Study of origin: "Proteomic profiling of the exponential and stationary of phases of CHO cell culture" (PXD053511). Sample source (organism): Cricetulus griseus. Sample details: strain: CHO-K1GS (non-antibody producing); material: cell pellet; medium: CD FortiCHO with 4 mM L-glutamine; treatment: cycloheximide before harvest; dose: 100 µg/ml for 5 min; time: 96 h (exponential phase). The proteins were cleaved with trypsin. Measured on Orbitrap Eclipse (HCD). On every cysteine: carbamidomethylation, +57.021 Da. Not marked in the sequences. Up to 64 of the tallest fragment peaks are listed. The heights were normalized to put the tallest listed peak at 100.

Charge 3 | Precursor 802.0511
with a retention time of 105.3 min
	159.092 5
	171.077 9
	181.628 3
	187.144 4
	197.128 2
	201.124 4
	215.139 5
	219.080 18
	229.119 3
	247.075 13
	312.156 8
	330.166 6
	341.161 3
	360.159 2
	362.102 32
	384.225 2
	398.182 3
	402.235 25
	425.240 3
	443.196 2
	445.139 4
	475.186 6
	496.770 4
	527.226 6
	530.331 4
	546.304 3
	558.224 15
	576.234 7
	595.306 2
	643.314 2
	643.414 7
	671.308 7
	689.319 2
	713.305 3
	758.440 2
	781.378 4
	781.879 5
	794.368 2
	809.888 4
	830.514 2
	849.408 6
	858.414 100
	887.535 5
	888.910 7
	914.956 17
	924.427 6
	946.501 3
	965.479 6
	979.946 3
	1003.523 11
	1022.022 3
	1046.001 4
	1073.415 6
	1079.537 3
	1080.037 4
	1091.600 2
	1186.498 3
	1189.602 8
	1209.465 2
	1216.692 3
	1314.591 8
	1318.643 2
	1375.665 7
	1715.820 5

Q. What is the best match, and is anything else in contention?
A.
1. DMDLTLPGWGEWGGMDLKPSAK, firm, 99%

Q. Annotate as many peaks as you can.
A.
m/z 858.41: y(16)++
m/z 362.10: b(3)
m/z 402.24: y(4)
m/z 219.08: a(2)
m/z 914.96: y(17)++
m/z 558.22: b(5)-H2O
m/z 247.08: b(2)
m/z 1003.52: y(10)
m/z 312.16: int(DLT-H2O)
m/z 1189.60: y(11)
m/z 576.23: b(5)
m/z 1375.67: y(13)
m/z 671.31: b(6)-H2O
m/z 643.41: y(6)
m/z 330.17: int(DLT)
m/z 965.48: y(18)++
m/z 527.23: int(PGWGE)
m/z 849.41: y(16)-H2O++
m/z 475.19: b(4)
m/z 215.14: int(LT)
m/z 1715.82: y(16)
m/z 781.88: y(14)++ M+1
m/z 159.09: immonium W
m/z 809.89: y(15)++
m/z 1080.04: y(20)++ M+1
m/z 187.14: int(LT-CO)
m/z 201.12: y(2)-NH3
m/z 530.33: y(5)
m/z 781.38: y(14)++
m/z 713.31: int(PGWGEW)
m/z 946.50: y(9)
m/z 341.16: int(PGW)
m/z 1022.02: y(19)++
m/z 229.12: int(DL)
m/z 398.18: int(PGWG)
m/z 1079.54: y(20)++
m/z 384.23: y(4)-H2O
m/z 595.31: y(11)++
m/z 689.32: b(6)
m/z 1318.64: y(12)
m/z 758.44: y(7)
m/z 360.16: int(MDL)
Probable co-eluting peptide: VPFIHVGNQVVSELGPIVQFVK (3+, m/z 802.79): b(2) 197.13, y(7) 830.51, y(8) 887.54, b(10) 1091.60, y(11) 1216.69